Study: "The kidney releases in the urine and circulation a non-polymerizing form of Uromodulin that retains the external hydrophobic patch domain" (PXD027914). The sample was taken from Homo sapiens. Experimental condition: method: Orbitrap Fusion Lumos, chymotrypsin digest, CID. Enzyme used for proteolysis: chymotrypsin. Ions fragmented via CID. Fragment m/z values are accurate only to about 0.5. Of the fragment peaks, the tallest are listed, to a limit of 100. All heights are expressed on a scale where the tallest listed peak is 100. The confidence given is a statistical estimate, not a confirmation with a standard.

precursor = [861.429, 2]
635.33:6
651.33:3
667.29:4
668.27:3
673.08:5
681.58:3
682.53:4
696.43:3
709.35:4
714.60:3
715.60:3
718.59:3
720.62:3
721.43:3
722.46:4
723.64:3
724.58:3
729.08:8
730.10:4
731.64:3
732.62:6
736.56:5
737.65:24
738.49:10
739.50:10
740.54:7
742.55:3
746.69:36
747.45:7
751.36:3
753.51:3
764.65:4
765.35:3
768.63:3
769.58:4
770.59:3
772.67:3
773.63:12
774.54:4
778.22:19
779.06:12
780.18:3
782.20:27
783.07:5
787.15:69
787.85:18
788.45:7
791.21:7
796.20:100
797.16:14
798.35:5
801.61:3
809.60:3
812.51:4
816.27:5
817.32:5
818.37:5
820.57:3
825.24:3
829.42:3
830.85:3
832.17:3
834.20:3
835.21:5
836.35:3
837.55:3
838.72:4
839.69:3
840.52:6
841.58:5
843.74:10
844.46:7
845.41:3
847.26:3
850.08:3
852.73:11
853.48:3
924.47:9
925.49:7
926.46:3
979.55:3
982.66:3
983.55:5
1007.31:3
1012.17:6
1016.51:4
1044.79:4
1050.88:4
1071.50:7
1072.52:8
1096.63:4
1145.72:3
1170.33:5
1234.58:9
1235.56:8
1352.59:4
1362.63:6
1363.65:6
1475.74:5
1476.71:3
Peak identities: {"796.20": "b15(2+) or b9", "787.15": "b15-18(2+)", "746.69": "b14(2+)", "852.73": "p-18(2+)", "739.50": "b8", "924.47": "b10", "1234.58": "b12", "1235.56": "b12 isotope", "1071.50": "b11", "1362.63": "b13", "1363.65": "b13 isotope", "983.55": "y8", "798.35": "y6", "1096.63": "y9", "926.46": "y7", "651.33": "y5"}
Peptide: SSHVGGTLGQFYQEVL [99%]
Molecular formula: C77H116N20O25 | Monoisotopic mass: 1720.8420 Da | Matched intensity: 39% | Backbone bonds with an ion: 8 of 15 | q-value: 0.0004 | Protein match: Inter-alpha-trypsin inhibitor heavy chain H4 (ITIH4, Q14624) | Protein positions: 868-883 | Measured neutral mass: 1720.843 Da | Residues the ladder does not order: S1-T7, V15-L16